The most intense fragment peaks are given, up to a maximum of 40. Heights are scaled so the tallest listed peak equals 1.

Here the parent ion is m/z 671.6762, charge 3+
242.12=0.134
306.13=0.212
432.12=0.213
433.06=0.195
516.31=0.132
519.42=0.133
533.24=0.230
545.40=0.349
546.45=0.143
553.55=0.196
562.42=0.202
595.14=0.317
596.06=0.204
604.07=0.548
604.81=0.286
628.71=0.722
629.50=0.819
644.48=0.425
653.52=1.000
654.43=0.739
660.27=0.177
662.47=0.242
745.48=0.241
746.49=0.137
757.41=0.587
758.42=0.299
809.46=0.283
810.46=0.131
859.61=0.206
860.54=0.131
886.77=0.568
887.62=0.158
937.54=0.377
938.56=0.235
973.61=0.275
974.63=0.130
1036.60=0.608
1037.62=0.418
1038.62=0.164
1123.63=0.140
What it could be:
1. IQKEEEPE[Carbamidomethyl]NNTVIEGVK (medium, 65%)
Precursor neutral mass: 2012.007 Da
Peak identities: 628.71 (y11(2+)); 757.41 (b6); 886.77 (y15(2+)); 644.48 (y6); 545.40 (y5); 758.42 (b6+i); 973.61 (y9); 745.48 (y7); 859.61 (y8); 546.45 (y5+i); 746.49 (y7+i); 242.12 (b2); 860.54 (y8+i); 974.63 (y9+i)

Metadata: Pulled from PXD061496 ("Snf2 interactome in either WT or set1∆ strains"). The sample was obtained from Saccharomyces cerevisiae. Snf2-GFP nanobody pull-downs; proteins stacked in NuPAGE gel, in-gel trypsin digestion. Recorded for this sample: material: Snf2-GFP affinity purification; extract: GFP nanobody pull-down, in-gel trypsin digest. Enzymatic digestion was performed using trypsin. Data were collected on Orbitrap Fusion. Fragments were measured at unit resolution, so match them within 0.5 m/z.